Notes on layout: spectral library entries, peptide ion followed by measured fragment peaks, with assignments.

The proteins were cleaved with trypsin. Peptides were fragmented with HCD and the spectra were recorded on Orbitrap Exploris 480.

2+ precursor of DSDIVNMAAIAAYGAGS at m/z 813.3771
106.05: 183 <y1>
120.08: 247
129.10: 124
136.08: 999 <imm Y>
145.06: 182 <y2-H2O>
159.09: 163
163.07: 541 <y2>
169.10: 213
183.15: 138
186.09: 170 <internal GAG>
197.13: 114
201.12: 213
216.10: 221 <y3-H2O>
221.09: 225 <internal YG>
234.11: 157 <y3>
240.13: 113
273.12: 321 <y4-H2O>
291.13: 301 <y4>
292.13: 358 <internal AYG>
298.14: 127
300.08: 229 <b3-H2O>
318.09: 942 <b3>
363.16: 226 <internal AAYG>
382.21: 269
388.16: 173 <internal NMAA>
403.18: 264 <a4>
406.21: 130
410.20: 291
431.18: 727 <b4>
434.20: 297
436.18: 153 <y5-H2O>
454.19: 501 <y5>
501.25: 119
525.23: 183 <y6>
530.24: 299 <b5>
547.28: 139
551.26: 149
557.27: 348
572.28: 127
596.27: 230 <y7>
614.36: 290
626.30: 129
644.30: 162 <b6>
656.35: 126
700.36: 135
709.35: 158 <y8>
775.33: 236 <b7>
795.40: 212
846.37: 209 <b8>
857.44: 359
862.94: 118
863.41: 159
899.41: 139
900.38: 176 <b9-NH3>
917.40: 402 <b9>
918.42: 177
953.50: 120
970.53: 394
1016.51: 121
1030.48: 186 <b10>
1069.59: 155
1101.53: 148 <b11>
1172.56: 152 <b12>
1213.58: 250
Estimated probability: 99%

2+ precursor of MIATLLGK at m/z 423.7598
102.05: 55
104.05: 392 <imm M>
110.07: 67
120.08: 243
129.10: 254 <y1-H2O>
130.07: 25
130.09: 39 <y1-NH3>
131.08: 48
136.08: 44
143.12: 30
147.11: 96 <y1>
157.13: 74 <internal IA-CO>
159.08: 33
159.09: 51
169.13: 28
172.12: 225
173.13: 60
175.12: 120
185.13: 34 <internal IA>
185.17: 40
186.12: 34 <y2-H2O>
187.14: 41 <internal TL-CO>
197.13: 36 <internal TL-H2O>
199.18: 50 <internal LL-CO>
201.12: 55
203.12: 31
204.13: 137 <y2>
207.11: 24
215.14: 39 <internal TL>
217.14: 999 <a2>
227.18: 24 <internal LL>
240.13: 30
245.13: 131 <b2>
268.17: 136 <internal IAT-H2O>
286.18: 77 <internal IAT>
288.20: 35
306.16: 26
317.22: 87 <y3>
322.19: 44
353.22: 42
359.24: 22
371.26: 21
381.25: 22
399.26: 42 <internal IATL>
430.29: 76
466.25: 36
531.35: 78 <y5>
559.31: 21
560.33: 35
561.32: 23
583.28: 22
584.38: 45 <y6-H2O>
589.31: 23
602.39: 695 <y6>
604.31: 49
619.33: 32
636.33: 25
662.36: 37
691.38: 33
702.39: 24
715.47: 190 <y7>
717.39: 36
732.40: 33
734.39: 24
Estimated probability: 99%

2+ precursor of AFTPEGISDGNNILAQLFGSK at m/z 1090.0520
120.08: 107 <imm F>
191.12: 146 <a2>
219.11: 324 <b2>
227.10: 203 <internal PE>
235.14: 69
260.20: 73
284.12: 179 <internal PEG>
291.17: 281 <y3>
320.16: 214 <b3>
369.21: 193
397.21: 227 <internal PEGI>
438.24: 363 <y4>
448.98: 66
484.24: 113 <internal PEGIS>
551.32: 201 <y5>
585.27: 74 <b6-H2O>
599.27: 166 <internal PEGISD>
679.37: 227 <y6>
688.36: 87
698.35: 256 <b7-H2O>
716.36: 236 <b7>
750.41: 456 <y7>
858.36: 68
863.50: 275 <y8>
930.48: 109 <y18++>
930.97: 624
981.49: 142
991.53: 102
1111.53: 108
1205.63: 154
1261.70: 108 <y12>
1262.68: 229
1296.66: 109
1376.72: 202 <y13>
1377.70: 264
1378.68: 88
1425.73: 92
1463.75: 323 <y14>
1464.73: 999
1577.81: 113
1633.86: 84 <y16>
1634.84: 263
1860.93: 194
Estimated probability: 99%